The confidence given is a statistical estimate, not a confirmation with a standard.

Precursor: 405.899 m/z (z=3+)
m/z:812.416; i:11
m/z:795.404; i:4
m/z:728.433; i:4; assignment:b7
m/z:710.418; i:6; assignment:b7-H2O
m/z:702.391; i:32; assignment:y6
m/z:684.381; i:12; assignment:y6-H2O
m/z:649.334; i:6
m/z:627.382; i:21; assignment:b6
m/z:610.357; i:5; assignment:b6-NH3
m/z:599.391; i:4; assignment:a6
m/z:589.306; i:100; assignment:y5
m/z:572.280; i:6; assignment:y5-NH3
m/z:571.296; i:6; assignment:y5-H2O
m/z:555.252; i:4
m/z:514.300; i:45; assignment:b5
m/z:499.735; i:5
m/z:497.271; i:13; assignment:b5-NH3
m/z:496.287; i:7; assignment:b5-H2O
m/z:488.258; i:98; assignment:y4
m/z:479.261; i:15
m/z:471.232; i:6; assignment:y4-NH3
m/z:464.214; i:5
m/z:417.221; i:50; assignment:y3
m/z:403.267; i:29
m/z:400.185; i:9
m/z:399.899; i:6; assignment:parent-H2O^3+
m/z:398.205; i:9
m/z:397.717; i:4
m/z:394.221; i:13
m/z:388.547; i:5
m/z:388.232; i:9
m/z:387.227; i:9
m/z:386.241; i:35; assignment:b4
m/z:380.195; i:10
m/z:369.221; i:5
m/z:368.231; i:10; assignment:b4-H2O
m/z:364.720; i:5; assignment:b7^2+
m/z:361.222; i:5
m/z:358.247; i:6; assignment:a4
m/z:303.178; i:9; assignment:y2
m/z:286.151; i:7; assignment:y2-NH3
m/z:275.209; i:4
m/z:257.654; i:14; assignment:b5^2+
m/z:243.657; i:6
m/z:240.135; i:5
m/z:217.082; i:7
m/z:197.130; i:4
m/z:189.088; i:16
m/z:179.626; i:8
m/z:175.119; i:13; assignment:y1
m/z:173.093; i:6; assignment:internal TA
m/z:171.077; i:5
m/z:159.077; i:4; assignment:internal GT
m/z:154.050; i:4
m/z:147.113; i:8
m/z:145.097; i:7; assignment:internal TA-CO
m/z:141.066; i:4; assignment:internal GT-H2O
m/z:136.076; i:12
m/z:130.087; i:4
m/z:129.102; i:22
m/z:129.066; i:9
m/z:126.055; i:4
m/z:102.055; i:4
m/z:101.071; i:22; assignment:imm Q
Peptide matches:
  KGTVQLTANQR (99%)
Mods: none | Calculated mass: 1214.6731 Da | Intensity explained: 67% | Bonds covered: 7 of 10 | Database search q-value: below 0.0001 | From protein: Ribosome maturation protein SDO1 (MMP0250, Q6M0M0)

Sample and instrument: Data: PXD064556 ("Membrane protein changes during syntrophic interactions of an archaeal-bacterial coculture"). Species listed for the study: Nitratidesulfovibrio vulgaris str. Hildenborough and Methanococcus maripaludis S2. Experimental condition: treatment: monoculture; material: whole cells; medium: CCMA medium, anaerobic, 37 °C; time: stationary phase. Enzymatic digestion was performed using trypsin. The fragmentation method was HCD, and the measurements were made on Orbitrap Exploris 480.